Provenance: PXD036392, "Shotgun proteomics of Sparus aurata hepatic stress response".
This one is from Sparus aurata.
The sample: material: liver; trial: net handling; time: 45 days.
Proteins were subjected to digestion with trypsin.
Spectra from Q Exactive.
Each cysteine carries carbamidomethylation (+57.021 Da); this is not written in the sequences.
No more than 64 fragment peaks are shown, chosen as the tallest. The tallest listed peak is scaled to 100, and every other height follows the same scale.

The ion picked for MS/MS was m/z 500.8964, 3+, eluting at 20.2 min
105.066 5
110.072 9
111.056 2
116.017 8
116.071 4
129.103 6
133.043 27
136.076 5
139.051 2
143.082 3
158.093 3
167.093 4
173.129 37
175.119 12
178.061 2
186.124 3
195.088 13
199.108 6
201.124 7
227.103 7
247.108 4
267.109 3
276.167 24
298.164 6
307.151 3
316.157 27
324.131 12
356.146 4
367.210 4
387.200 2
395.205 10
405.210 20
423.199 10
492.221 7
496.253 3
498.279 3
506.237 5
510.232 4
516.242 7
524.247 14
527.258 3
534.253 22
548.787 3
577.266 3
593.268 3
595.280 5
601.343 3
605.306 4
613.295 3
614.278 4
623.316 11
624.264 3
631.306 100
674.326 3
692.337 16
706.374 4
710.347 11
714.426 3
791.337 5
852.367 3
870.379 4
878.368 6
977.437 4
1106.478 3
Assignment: TVGHEVSCPEETR [high, 99%]
Mods: only the fixed ones
Chemical formula: C60H97N19O24S
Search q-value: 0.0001
Taxon: Sparus aurata
Precursor neutral mass: 1499.667 Da
Marked peaks:
| m/z | ion |
|---|---|
| 175.12 | y1 +R |
| 276.17 | y2 +T |
| 405.21 | y3 +E |
| 534.25 | y4 +E |
| 631.31 | y5 +P |
| 316.16 | y5++ |
| 791.34 | y6 +C |
| 878.37 | y7 +S |
| 977.44 | y8 +V |
| 1106.48 | y9 +E |
| 201.12 | b2 +TV |
| 395.21 | b4 +GH |
| 524.25 | b5 +E |
| 623.32 | b6 +V |
| 710.35 | b7 +S |
| 870.38 | b8 +C |
| 158.09 | y1-NH3 |
| 387.20 | y3-H2O |
| 516.24 | y4-H2O |
| 613.30 | y5-H2O |
| 614.28 | y5-NH3 |
| 307.15 | y5-H2O++ |
| 506.24 | b5-H2O |
| 605.31 | b6-H2O |
| 692.34 | b7-H2O |
| 852.37 | b8-H2O |
| 173.13 | a2 |
| 367.21 | a4 |
| 496.25 | a5 |
| 167.09 | GH-CO internal |
| 195.09 | GH internal |
| 199.11 | PE-CO internal |
| 227.10 | PE internal |
| 267.11 | HE internal |
| 324.13 | GHE internal |
| 356.15 | PEE internal |
| 423.20 | VGHE internal |
| 110.07 | imm(H) |
| 133.04 | imm(C(cam)) |